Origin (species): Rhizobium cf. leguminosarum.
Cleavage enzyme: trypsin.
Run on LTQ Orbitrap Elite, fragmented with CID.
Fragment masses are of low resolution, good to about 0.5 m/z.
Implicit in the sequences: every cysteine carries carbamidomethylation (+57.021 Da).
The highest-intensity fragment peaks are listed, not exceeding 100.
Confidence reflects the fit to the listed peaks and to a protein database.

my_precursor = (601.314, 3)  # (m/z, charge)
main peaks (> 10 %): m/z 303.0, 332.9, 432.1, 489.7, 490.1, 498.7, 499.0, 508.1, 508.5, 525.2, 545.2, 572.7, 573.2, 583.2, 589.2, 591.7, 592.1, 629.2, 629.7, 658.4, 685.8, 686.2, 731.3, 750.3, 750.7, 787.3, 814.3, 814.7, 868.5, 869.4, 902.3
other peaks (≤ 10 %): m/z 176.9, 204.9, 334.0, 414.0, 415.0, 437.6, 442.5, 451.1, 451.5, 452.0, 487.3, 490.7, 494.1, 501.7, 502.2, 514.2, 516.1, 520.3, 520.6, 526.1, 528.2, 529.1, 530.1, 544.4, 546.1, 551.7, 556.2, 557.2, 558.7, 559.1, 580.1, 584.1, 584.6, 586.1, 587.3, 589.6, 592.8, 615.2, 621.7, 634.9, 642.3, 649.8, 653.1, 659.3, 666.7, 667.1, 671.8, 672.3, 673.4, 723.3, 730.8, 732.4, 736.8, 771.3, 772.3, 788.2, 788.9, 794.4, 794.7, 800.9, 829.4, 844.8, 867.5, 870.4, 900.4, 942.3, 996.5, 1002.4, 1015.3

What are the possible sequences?
ARPFDPSMLELLEQR
Reliability: 99%
Next best: none

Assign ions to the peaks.
303.0 y2 | 432.1 y3 | 545.2 y4 | 658.4 y5 | 787.3 y6 | 900.4 y7 | 771.3 b7 | 902.3 b8 | 1015.3 b9 | 508.1 b9++ | 572.7 b10++ | 629.2 b11++ | 685.8 b12++ | 750.3 b13++ | 814.3 b14++ | 546.1 y4 iso1 | 659.3 y5 iso1 | 788.2 y6 iso1